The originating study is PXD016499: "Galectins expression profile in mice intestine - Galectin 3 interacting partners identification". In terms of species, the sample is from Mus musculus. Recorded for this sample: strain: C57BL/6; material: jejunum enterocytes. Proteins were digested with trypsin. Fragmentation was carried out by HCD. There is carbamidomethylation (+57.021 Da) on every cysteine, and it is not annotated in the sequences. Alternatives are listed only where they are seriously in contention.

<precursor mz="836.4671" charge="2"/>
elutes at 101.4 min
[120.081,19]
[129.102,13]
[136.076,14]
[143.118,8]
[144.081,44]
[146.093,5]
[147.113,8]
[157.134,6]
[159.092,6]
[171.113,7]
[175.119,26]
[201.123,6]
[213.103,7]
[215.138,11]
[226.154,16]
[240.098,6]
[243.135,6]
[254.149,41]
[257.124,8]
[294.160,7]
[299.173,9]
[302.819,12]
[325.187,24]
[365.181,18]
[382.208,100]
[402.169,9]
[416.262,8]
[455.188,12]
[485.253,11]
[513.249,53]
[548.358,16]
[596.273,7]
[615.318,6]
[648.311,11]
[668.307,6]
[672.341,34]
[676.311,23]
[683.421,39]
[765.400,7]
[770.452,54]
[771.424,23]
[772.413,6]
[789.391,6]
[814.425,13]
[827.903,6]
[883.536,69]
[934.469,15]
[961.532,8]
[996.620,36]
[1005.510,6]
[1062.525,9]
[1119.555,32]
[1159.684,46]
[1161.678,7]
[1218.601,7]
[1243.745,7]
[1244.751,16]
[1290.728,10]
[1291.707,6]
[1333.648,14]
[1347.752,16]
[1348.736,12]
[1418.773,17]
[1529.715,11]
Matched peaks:
- 136.076: Y immonium
- 143.118: int(AV-CO)
- 171.113: int(AV)
- 175.119: y_1
- 201.123: int(LS)
- 226.154: a_2
- 254.149: b_2
- 325.187: b_3
- 365.181: b_4-NH3
- 382.208: b_4
- 416.262: y_3
- 485.253: a_5
- 513.249: b_5
- 676.311: b_6
- 683.421: y_6
- 770.452: y_7
- 789.391: b_7
- 883.536: y_8
- 996.620: y_9
- 1159.684: y_10
- 1290.728: y_11
- 1347.752: y_12
- 1418.773: y_13
Likeliest peptide: [Delta:H(2)C(2)]-INAGMYILSPAVLQR
How sure: fairly confident, 90%
Mods: an acetaldehyde adduct on the N-terminus; Precursor error: +1.1 ppm; Matched intensity: 58%; Cleavages seen: 10 of 14; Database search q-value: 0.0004; Protein match: Mannose-1-phosphate guanylyltransferase catalytic subunit beta (Gmppb, Q8BTZ7); Residues: 171-185; Organism: Mus musculus; Order not fixed by the main ion series: I1-N2, P10-V12, L13-Q14